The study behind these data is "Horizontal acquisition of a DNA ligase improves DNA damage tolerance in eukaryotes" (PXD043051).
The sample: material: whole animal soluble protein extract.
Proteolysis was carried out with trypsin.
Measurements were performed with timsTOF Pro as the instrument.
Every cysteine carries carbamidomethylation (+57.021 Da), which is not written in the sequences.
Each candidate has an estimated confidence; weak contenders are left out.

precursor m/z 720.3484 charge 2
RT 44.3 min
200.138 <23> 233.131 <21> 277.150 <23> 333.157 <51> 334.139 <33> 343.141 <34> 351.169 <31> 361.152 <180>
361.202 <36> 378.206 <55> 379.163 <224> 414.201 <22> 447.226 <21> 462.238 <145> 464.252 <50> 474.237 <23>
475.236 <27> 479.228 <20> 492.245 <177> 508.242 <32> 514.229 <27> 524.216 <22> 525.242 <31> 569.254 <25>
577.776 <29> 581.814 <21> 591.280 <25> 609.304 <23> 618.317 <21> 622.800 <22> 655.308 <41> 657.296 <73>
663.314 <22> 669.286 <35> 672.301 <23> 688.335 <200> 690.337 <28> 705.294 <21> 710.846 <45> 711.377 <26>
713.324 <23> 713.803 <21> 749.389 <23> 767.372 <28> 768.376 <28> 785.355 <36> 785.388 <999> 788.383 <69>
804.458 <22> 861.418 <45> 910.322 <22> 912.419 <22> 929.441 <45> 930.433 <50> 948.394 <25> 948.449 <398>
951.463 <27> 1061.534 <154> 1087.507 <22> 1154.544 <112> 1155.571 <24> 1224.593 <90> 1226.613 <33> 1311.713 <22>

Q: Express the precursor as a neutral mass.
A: Evaluating 2 × (m/z − 1.00728) gives 1438.682 Da.

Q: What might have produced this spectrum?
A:
1. NTYIYPPEPSMK - 99%

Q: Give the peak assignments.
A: 351.169 a3 | 361.152 b3-H2O | 378.206 TYI internal | 379.163 b3 | 462.238 y4 | 464.252 a4 | 474.237 b4-H2O | 492.245 b4 | 508.242 PPEPS internal | 591.280 y5 | 655.308 b5 | 688.335 y6 | 767.372 y7-H2O | 785.388 y7 | 930.433 y8-H2O | 948.449 y8 | 1061.534 y9 | 1224.593 y10

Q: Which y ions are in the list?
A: y4, y5, y6, y7, y8, y9 and y10.

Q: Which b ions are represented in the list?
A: b3, b4 and b5.

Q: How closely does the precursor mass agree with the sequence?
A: We calculate m/z 720.3474, so the error is +1.4 ppm.

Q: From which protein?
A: methylmalonyl-CoA mutase (EDS130_LOCUS31879, A0A815FGZ2, Adineta ricciae), residues 218 to 229; number of other genes with the same peptide: 1.